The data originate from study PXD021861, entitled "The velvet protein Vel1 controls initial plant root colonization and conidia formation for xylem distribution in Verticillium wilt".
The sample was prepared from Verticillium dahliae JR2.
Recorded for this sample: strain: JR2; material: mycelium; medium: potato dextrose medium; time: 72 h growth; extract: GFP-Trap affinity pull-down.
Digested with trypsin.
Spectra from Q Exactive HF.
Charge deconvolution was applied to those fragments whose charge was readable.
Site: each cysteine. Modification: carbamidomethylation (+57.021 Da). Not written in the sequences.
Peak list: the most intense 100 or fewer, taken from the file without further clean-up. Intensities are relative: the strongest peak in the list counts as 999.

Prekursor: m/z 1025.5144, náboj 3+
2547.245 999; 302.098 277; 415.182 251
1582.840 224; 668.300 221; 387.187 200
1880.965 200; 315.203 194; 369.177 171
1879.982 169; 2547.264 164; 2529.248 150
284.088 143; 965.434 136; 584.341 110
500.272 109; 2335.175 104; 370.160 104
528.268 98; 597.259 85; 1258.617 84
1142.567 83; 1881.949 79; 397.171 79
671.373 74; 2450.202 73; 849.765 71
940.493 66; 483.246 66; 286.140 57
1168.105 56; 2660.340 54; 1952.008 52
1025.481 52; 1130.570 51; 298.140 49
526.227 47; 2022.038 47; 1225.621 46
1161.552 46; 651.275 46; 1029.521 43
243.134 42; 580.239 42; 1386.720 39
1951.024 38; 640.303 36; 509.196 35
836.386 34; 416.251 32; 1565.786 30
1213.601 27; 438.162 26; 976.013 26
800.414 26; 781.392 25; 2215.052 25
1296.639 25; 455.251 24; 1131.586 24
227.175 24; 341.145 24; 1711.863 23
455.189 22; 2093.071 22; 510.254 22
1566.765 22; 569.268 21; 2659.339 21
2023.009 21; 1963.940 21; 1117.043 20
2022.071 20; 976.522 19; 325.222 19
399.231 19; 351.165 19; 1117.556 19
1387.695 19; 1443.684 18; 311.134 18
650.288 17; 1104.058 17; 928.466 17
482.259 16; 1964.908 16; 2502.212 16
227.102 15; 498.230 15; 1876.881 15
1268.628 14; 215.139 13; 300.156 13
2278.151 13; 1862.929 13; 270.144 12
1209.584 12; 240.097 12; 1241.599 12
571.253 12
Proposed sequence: EGDILPN[+0.9840]GANAAAPAEPVKQTTQESPATPAK
Probability correct: 99%
Formula: C131H212N36O49; Calculated mass: 3073.5204 Da; Error: +0.3 ppm; Explained intensity: 57%; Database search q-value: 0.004; Stretches of unproven order: E1-D3, P14-A15, P17-V18, P26-A27, P29-K31
Marked peaks:
227.102,int EP
227.175,int IL
270.144,int PAT
284.088,b3-H2O
286.140,int GDI
298.140,int PAE
302.098,b3
315.203,y3
325.222,int PVK
341.145,int PN[+0.9840]GA
369.177,int APAE
387.187,a4
397.171,b4-H2O
399.231,y4-NH3
415.182,b4
416.251,y4
455.189,int PN[+0.9840]GAN
500.272,a5
510.254,b5-H2O
526.227,int PN[+0.9840]GANA
528.268,b5
584.341,y6
671.373,y7
800.414,y8
928.466,y9
940.493,y18++
965.434,b10-NH3
976.013,y19++
976.522,y19++ isotope
1029.521,y10
1104.058,y22++
1130.570,y11
1168.105,y24++
1225.621,y25++
1241.599,y12-NH3
1258.617,y12
1386.720,y13
1565.786,y15-NH3
1582.840,y15
1711.863,y16
1862.929,y18-NH3
1879.982,y18
1951.024,y19
2022.038,y20
2093.071,y21
2278.151,y23
2335.175,y24
2450.202,y25
2529.248,y26-H2O
2547.264,y26
2660.340,y27